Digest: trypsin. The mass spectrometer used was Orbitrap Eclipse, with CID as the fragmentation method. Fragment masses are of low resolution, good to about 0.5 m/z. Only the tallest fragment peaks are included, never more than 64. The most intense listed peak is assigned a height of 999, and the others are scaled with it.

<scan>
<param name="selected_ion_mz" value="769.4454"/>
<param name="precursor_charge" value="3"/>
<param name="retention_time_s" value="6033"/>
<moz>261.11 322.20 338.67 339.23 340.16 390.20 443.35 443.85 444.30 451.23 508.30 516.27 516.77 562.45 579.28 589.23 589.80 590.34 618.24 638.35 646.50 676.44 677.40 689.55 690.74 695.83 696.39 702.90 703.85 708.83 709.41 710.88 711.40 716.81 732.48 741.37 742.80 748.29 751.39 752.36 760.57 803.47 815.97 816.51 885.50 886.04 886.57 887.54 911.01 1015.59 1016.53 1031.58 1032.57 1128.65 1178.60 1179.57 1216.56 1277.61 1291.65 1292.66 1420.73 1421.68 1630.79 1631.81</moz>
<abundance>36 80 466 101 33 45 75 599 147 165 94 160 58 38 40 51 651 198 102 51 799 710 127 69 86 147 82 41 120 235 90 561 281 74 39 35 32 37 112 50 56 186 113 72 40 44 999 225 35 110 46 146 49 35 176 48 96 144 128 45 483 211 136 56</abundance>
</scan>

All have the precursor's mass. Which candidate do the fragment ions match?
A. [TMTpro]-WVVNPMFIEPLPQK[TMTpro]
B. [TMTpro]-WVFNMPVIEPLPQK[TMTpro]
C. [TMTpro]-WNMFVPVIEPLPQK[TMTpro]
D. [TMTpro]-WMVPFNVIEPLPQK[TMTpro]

A, namely [TMTpro]-WVVNPMFIEPLPQK[TMTpro].

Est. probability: 0.99
Fragment assignments:
- 338.67: y3²⁺
- 443.85: y5²⁺
- 451.23: y1
- 508.30: y6²⁺
- 516.27: b6²⁺
- 579.28: y2
- 589.80: b7²⁺
- 590.34: b2
- 638.35: y8²⁺
- 646.50: b8²⁺
- 676.44: y3
- 677.40: y3 13C
- 689.55: b3
- 703.85: y9²⁺
- 710.88: b9²⁺
- 803.47: b4
- 815.97: b11²⁺
- 886.57: y5
- 887.54: y5 13C
- 1015.59: y6
- 1016.53: y6 13C
- 1031.58: b6
- 1032.57: b6 13C
- 1128.65: y7
- 1178.60: b7
- 1179.57: b7 13C
- 1291.65: b8
- 1292.66: b8 13C
- 1420.73: b9
- 1421.68: b9 13C
- 1630.79: b11
- 1631.81: b11 13C